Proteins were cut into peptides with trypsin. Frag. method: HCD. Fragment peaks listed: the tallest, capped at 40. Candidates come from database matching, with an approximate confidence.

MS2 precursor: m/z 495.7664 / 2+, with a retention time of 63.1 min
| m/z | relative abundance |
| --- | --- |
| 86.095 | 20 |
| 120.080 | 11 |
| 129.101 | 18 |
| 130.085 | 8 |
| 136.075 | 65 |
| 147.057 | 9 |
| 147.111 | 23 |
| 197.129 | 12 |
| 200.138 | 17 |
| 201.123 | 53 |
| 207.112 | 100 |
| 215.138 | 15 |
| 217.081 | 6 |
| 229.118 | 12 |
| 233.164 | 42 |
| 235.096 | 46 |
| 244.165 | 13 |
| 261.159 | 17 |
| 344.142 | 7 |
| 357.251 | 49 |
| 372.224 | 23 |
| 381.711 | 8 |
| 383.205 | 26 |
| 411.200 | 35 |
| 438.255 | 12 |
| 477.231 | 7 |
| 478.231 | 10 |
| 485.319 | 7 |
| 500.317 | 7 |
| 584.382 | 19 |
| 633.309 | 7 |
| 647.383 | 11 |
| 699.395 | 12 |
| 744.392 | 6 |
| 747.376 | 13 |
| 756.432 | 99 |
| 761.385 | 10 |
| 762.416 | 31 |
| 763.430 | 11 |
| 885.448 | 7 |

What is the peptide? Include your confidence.
DLDFKPAGK
How sure: firm, 99%

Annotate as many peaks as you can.
147.11 = y1 +K, 372.22 = y4 +PAG, 500.32 = y5 +K, 647.38 = y6 +F, 762.42 = y7 +D, 381.71 = y7(2+), 438.26 = y8(2+) +L, 229.12 = b2 +DL, 344.14 = b3 +D, 129.10 = y1-18, 130.09 = y1-17, 744.39 = y7-18, 201.12 = a2, 86.10 = imm. L/I, 120.08 = imm. F

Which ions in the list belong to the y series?
y1, y4, y5, y6, y7 and y8.

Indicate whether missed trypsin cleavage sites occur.
No missed sites.

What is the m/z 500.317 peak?
The signal at m/z 500.317 is annotated y5: the last 5 residues (KPAGK), charge 1+.